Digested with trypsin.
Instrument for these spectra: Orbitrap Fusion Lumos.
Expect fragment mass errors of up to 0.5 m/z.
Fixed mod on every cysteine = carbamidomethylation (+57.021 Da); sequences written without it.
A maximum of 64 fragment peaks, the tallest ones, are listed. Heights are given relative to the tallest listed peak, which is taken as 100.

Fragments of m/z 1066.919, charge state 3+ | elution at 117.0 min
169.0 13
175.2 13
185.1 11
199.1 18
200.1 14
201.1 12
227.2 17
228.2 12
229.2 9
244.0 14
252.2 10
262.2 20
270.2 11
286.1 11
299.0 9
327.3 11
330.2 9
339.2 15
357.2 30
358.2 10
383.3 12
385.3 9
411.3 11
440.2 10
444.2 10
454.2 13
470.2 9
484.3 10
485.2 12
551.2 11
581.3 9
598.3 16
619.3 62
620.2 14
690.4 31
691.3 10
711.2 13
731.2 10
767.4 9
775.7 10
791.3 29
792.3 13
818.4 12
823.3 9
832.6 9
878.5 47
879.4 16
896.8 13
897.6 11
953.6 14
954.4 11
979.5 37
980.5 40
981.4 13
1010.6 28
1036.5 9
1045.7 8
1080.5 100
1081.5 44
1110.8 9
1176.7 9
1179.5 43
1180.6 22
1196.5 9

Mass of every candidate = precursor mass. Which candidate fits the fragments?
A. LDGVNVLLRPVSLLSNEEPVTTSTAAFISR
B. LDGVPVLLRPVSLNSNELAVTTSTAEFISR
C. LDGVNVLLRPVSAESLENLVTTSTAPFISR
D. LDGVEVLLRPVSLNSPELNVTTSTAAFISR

The answer is C.

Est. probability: 99%
Peaks accounted for:
| m/z | ion |
|---|---|
| 175.2 | y1 |
| 262.2 | y2 |
| 619.3 | y5 |
| 690.4 | y6 |
| 791.3 | y7 |
| 878.5 | y8 |
| 979.5 | y9 |
| 1080.5 | y10 |
| 1179.5 | y11 |
| 286.1 | b3 |
| 385.3 | b4 |
| 598.3 | b6 |
| 980.5 | b9 |
| 1176.7 | b11 |
| 832.6 | b16++ |
| 1010.6 | b19++ |
| 1110.8 | b21++ |
| 244.0 | y2-H2O |
| 581.3 | b6-NH3 |
| 357.2 | y3-H2O or a4 |
| 620.2 | y5 13C |
| 691.3 | y6 13C |
| 792.3 | y7 13C |
| 879.4 | y8 13C |
| 981.4 | b9 13C |
| 1081.5 | y10 13C |
| 1180.6 | y11 13C |